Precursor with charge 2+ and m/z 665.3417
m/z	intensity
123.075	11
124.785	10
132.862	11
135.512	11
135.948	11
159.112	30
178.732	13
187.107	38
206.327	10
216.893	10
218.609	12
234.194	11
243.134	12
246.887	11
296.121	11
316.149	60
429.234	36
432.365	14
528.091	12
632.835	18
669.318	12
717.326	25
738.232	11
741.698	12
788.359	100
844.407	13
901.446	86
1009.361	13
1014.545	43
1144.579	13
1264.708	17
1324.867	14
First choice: SVEIIANEQGNR, 0.90
Elemental formula: C54H92N18O21 | Calculated monoisotopic mass: 1328.6684 Da | Precursor mass error: +0.3 ppm | Intensity explained: 54% | Measured neutral mass: 1328.669 Da | Peptide ends: one end was not made by the enzyme | Order taken from the database: S1-V2, N7-R12
Ion assignments: [(159.112, "a(2)"), (187.107, "b(2)"), (243.134, "internal EI"), (316.149, "b(3)"), (429.234, "b(4)"), (717.326, "y(6)"), (788.359, "y(7)"), (901.446, "y(8)")]

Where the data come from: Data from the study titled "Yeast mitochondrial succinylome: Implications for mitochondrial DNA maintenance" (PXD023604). Biological source: Saccharomyces cerevisiae. Recorded for this sample: material: mitochondria (mitoplasts); genotype: wild type; extract: anti-succinyllysine enrichment. The protease used was trypsin. Recorded with HCD fragmentation (instrument: LTQ Orbitrap Elite).